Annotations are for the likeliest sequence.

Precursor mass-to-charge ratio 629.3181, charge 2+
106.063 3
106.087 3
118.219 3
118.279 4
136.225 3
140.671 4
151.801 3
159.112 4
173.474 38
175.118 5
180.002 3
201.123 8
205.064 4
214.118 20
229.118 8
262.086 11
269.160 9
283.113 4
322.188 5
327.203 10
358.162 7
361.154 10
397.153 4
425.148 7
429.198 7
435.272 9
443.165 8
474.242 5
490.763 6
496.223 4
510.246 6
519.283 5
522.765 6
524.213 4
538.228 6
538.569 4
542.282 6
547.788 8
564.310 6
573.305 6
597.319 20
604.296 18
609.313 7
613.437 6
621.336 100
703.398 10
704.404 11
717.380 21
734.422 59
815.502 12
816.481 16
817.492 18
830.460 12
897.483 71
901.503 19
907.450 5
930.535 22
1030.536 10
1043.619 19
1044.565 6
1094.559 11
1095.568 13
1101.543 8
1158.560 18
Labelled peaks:
621.336  y5
897.483  y7
734.422  y6
214.118  b3
597.319  p-64(2+)
1158.560  y10
1095.568  y10-64 M+1
262.086  int(GGM(ox))
1094.559  y10-64
361.154  b4
435.272  y3
1101.543  y9
425.148  int(GGM(ox)Y)
522.765  y8(2+)
490.763  y8-64(2+)
573.305  b6-64
564.310  y4
175.118  y1
322.188  y2
524.213  b5
205.064  int(GM(ox))
496.223  a5
Call: VGGM(ox)YLGELFR
Probability: 99%
Modified residues: oxidation on M4 | Molecular formula: C57H88N14O16S | Theoretical neutral mass: 1256.6223 Da | Precursor mass error: -0.6 ppm | Bonds covered: 10 of 10 | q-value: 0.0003 | Protein: Phosphotransferase (hxk2, B6K6Z4) | Location: 286-296 | Precursor neutral mass: 1256.622 Da | Stretches of unproven order: none
Likely co-fragmented peptide: DLEALIAEGAEK [z=2] - b2 229.118, b3 358.162, b4 429.198, b5 542.282, y6 604.296, y7 717.380, y8 830.460, y9 901.503, y10 1030.536

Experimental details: The biological source of the sample is Schizosaccharomyces japonicus. Sample details: material: vegetative cells; genotype: Pab2-TurboID fusion; treatment: bait: Pab2-TurboID proximity labeling; extract: streptavidin enrichment of biotinylated proteins. The digestion used trypsin. MS2 spectra: HCD, acquired on Orbitrap Fusion.